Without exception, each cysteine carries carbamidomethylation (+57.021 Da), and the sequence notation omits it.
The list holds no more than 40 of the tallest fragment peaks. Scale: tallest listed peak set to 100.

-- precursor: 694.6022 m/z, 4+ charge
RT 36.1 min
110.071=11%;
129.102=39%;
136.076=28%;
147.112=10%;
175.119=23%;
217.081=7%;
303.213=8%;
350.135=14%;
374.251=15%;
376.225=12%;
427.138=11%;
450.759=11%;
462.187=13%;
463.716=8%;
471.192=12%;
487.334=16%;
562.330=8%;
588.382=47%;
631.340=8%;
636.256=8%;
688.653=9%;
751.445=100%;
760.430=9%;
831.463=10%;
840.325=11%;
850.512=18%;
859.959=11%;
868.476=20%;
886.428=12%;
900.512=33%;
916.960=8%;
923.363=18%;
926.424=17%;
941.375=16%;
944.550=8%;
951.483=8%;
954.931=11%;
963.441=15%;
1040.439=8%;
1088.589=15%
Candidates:
#1 ECHLNADTVSSKLQNNNVYTIAKR, 0.90
Modifications: only the fixed ones | Mass error: +1.0 ppm | Explained intensity: 66% | Protein: AP-2 complex subunit beta (AP2B1, P63010) | Taxon: Homo sapiens | Precursor neutral mass: 2774.380 Da | Residues the ladder does not order: E1-H3, L4-D7, S10-N17
Fragment annotation:
110.071=11% = immonium H;
129.102=39% = ?;
136.076=28% = immonium Y;
147.112=10% = ?;
175.119=23% = y1;
217.081=7% = int DT;
303.213=8% = y2;
350.135=14% = ?;
374.251=15% = y3;
376.225=12% = y6^2+;
427.138=11% = b3;
450.759=11% = ?;
462.187=13% = b8-18^2+;
463.716=8% = ?;
471.192=12% = b8^2+;
487.334=16% = y4;
562.330=8% = ?;
588.382=47% = y5;
631.340=8% = ?;
636.256=8% = b5-18;
688.653=9% = ?;
751.445=100% = y6;
760.430=9% = ?;
831.463=10% = ?;
840.325=11% = b7;
850.512=18% = y7;
859.959=11% = y15-17^2+;
868.476=20% = y15^2+;
886.428=12% = ?;
900.512=33% = ?;
916.960=8% = ?;
923.363=18% = b8-18;
926.424=17% = ?;
941.375=16% = b8;
944.550=8% = ?;
951.483=8% = ?;
954.931=11% = b17-17^2+;
963.441=15% = b17^2+;
1040.439=8% = b9;
1088.589=15% = ?

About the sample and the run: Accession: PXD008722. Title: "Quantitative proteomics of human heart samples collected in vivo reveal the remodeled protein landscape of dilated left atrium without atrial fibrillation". The sample material stems from Homo sapiens. Sample details: material: right atrium biopsy; clinical group: mitral valve regurgitation; fraction: 1. Cleaved with trypsin. The instrument in this experiment was Q Exactive; ions were fragmented by HCD.